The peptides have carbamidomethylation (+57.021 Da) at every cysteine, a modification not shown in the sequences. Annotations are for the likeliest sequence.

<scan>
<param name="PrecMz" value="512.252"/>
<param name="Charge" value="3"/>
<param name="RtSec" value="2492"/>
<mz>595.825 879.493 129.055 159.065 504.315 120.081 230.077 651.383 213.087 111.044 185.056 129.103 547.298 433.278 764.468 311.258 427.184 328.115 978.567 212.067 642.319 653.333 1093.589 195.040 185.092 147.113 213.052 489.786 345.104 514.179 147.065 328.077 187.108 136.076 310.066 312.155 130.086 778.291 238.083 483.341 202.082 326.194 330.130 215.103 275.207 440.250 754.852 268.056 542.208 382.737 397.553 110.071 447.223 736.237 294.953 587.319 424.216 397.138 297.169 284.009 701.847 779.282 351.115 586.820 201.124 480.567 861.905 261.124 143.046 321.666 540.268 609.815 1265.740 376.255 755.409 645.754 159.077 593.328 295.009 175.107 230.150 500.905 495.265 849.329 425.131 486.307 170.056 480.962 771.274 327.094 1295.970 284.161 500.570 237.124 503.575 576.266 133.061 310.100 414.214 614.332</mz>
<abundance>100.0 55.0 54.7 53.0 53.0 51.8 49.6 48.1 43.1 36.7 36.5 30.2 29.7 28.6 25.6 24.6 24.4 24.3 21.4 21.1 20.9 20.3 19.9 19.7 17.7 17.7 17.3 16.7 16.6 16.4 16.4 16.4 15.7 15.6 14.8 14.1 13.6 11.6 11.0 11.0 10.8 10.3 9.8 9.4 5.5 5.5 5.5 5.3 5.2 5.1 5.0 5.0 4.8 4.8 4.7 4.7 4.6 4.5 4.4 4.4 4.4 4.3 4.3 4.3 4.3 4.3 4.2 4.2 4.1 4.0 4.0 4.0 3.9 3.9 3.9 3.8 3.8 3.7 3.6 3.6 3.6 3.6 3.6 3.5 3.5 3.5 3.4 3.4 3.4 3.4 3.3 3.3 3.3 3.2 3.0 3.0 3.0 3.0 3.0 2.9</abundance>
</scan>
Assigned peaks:
147.113 → y1 +K
275.207 → y2 +K
376.255 → y3 +T
433.278 → y4 +G
504.315 → y5 +A
651.383 → y6 +F
326.194 → y6^2
764.468 → y7 +L
382.737 → y7^2
879.493 → y8 +D
440.250 → y8^2
978.567 → y9 +V
489.786 → y9^2
1093.589 → y10 +D
547.298 → y10^2
595.825 → y11^2 +P
397.553 → y11^3
653.333 → y12^2 +D
230.077 → b2 +DN
345.104 → b3 +D
771.274 → b7
129.103 → y1-18
130.086 → y1-17
486.307 → y5-18
586.820 → y11-18^2
701.847 → y13-17^2
212.067 → b2-18
213.052 → b2-17
327.094 → b3-18
328.077 → b3-17
425.131 → b4-17
202.082 → a2
159.077 → internal-GT
185.092 → internal-DP-28
187.108 → internal-DV-28
213.087 → internal-DP
215.103 → internal-DV
230.150 → internal-TK
312.155 → internal-PDV
328.115 → internal-DPD
330.130 → internal-DVD
427.184 → internal-DPDV
447.223 → internal-DLFA
540.268 → internal-PDVDL
120.081 → immonium F
587.319 → y11-18^2 M+1
Peptide matches: {"DNDPDVDLFAGTKK": "99%"}
Modifications: none; Formula: C66H103N17O25; Calculated monoisotopic mass: 1533.7311 Da; Explained intensity: 64%; Stretches of unproven order: D1-N2

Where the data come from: organism=Homo sapiens. The proteins had been digested by trypsin. Precursors were fragmented using HCD.